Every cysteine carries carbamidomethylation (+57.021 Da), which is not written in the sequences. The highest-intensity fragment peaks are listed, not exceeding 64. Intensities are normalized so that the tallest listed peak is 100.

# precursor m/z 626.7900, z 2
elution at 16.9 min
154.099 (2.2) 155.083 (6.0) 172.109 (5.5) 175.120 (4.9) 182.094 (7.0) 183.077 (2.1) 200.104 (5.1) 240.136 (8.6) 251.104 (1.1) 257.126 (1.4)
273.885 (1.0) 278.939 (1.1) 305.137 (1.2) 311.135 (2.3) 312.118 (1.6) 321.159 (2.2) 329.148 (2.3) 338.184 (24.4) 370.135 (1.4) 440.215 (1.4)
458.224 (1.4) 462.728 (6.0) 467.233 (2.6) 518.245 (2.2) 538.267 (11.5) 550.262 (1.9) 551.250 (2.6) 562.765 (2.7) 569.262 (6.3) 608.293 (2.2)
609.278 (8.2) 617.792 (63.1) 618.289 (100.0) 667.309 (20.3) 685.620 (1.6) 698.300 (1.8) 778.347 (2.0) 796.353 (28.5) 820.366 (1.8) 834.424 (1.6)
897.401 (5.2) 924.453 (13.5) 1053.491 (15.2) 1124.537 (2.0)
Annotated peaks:
m/z 172.11: a2
m/z 175.12: y1
m/z 182.09: b2-H2O
m/z 183.08: b2-NH3
m/z 200.10: b2
m/z 311.14: b3-H2O
m/z 312.12: b3-NH3
m/z 321.16: y2-NH3
m/z 329.15: b3
m/z 338.18: y2
m/z 440.22: b4-NH3
m/z 458.22: int AEKE
m/z 462.73: y7 2+
m/z 467.23: y3
m/z 518.25: y8-H2O 2+
m/z 538.27: y4
m/z 562.77: y9 2+
m/z 569.26: b5-NH3
m/z 617.79: precursor-H2O 2+
m/z 618.29: precursor-NH3 2+
m/z 667.31: y5
m/z 698.30: b6-NH3
m/z 778.35: y6-H2O
m/z 796.35: y6
m/z 897.40: b8-H2O
m/z 924.45: y7
m/z 1053.49: y8
m/z 1124.54: y9
ID: QAEKEEAEYR
Estimated probability: 0.90
Chemical formula: C52H81N15O21 | Calculated mass: 1251.5731 Da | Bonds covered: 9 of 9 | Observed mass: 1251.565 Da | Order not shown by the fragments: none

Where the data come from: The sample derives from Homo sapiens. The sample: strain: HEK293T; material: virus-like particles; genotype: GAG-RNF41 bait. The proteins were cleaved with trypsin. The method of fragmentation was HCD.